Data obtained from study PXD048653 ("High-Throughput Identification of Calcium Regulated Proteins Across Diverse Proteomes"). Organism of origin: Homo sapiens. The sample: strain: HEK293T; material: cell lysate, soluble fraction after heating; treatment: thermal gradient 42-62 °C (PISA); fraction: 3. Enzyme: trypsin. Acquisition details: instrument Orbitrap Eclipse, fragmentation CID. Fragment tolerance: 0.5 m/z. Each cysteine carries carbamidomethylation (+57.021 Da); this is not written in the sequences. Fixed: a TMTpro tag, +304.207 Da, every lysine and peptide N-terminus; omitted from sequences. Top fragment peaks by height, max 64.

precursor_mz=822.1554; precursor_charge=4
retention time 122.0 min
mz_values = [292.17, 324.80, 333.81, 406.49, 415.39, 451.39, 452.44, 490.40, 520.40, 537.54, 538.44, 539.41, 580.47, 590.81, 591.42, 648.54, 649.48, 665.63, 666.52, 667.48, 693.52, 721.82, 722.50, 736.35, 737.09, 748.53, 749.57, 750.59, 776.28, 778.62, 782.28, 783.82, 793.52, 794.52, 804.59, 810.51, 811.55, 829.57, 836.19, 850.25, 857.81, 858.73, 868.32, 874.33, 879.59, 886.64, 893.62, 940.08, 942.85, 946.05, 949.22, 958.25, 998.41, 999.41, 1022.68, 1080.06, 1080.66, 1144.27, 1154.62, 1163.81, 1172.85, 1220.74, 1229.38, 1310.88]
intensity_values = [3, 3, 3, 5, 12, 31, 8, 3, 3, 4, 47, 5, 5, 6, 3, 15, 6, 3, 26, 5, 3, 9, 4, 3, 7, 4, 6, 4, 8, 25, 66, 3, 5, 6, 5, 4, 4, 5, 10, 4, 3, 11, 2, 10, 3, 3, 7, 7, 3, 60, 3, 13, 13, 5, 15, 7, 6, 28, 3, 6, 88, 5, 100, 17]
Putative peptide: EAQRDYLDFLDDEEDQGIYQSK
ID confidence: very high, 99%
Lower-ranked matches: nothing close
PTMs: only the fixed ones
Elemental formula: C131[13C]14H219N31[15N]4O51
Calculated monoisotopic mass: 3284.5970 Da
Share of listed intensity explained: 60%
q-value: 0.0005
Protein match: DNA replication licensing factor MCM3 (MCM3, P25205)
Location: 14-35
Observed mass: 3284.592 Da
Order not shown by the fragments: E1-F9
Annotated peaks: y3++ = 333.81; y4++ = 415.39; y1 = 451.39; y1 M+1 = 452.44; y2-H2O = 520.40; y2 = 538.44; y2 M+1 = 539.41; b8++ or y3-H2O = 648.54; y3 = 666.52; y3 M+1 = 667.48; b9++ = 721.82; b10++ = 778.62; y4 = 829.57; b11++ = 836.19; b12++ = 893.62; b13++ = 958.25; b14++ = 1022.68; b15++ = 1080.06; b16++ = 1144.27; b17++ = 1172.85; b18++ = 1229.38; b19++ = 1310.88